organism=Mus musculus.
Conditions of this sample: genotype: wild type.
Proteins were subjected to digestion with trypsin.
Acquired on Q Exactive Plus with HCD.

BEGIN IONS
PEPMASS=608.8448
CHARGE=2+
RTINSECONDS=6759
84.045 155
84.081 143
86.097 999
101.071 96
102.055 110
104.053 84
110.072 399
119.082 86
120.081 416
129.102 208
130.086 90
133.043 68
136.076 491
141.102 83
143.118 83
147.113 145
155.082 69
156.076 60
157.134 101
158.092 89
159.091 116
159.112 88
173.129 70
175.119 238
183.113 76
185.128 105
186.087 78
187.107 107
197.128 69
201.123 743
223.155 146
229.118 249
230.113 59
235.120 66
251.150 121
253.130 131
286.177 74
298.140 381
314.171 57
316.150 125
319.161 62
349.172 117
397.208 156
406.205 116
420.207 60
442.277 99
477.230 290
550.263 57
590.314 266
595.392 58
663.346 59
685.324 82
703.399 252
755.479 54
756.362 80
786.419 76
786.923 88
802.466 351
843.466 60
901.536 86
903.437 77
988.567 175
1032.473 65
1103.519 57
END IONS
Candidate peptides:
#1 N[Deamidated]LSVVILGASDK (99%)
Theoretical neutral mass: 1215.6711 Da | Share of listed intensity explained: 51% | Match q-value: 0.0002 | Source protein: Cadherin-13 (Cdh13, Q9WTR5) | Protein's organism: Mus musculus | Measured neutral mass: 1215.675 Da | Order not fixed by the main ion series: N1-L2, S10-D11
Marked peaks: 84.081 (imm(K-NH3)); 86.097 (imm(L/I)); 129.102 (y1-H2O); 130.086 (y1-NH3); 147.113 (y1); 159.112 (internal-SV-CO); 187.107 (internal-SV); 201.123 (a2); 229.118 (b2); 286.177 (internal-SVV); 298.140 (b3-H2O); 316.150 (b3); 349.172 (y3); 397.208 (b4-H2O); 420.207 (y4); 477.230 (y5); 590.314 (y6); 703.399 (y7); 802.466 (y8); 901.536 (y9); 988.567 (y10)